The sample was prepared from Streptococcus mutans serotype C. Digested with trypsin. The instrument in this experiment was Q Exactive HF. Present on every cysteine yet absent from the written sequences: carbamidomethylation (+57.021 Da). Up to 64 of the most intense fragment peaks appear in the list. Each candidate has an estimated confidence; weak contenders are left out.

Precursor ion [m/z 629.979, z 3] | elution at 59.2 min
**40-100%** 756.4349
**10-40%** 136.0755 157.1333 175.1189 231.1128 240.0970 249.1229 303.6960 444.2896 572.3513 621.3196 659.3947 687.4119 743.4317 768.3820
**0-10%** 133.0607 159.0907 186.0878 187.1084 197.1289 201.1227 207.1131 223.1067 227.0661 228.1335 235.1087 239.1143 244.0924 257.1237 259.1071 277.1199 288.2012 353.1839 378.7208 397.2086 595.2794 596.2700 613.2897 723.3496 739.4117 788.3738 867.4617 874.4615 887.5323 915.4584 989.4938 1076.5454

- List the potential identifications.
  QQLEGGFEDQPSQGVLR, probability 99%

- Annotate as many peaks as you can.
    175.1189 y(1)
  288.2012 y(2)
  444.2896 y(4)
  572.3513 y(5)
  756.4349 y(7)
  378.7208 y(7)(2+)
  257.1237 b(2)
  613.2897 b(6)
  739.4117 y(7)-NH3
  867.4617 y(8)-NH3
  239.1143 b(2)-H2O
  240.0970 b(2)-NH3
  353.1839 b(3)-NH3
  595.2794 b(6)-H2O
  596.2700 b(6)-NH3
  186.0878 int QG
  244.0924 int DQ
  249.1229 int FE-CO
  259.1071 int FE-H2O
  277.1199 int FE
Probably mixed in: EIKTNSDLAFFNGTTTK, 3+, precursor 629.65. Ions: y(6) 621.3196, y(7) 768.3820, b(7) 788.3738, y(8) 915.4584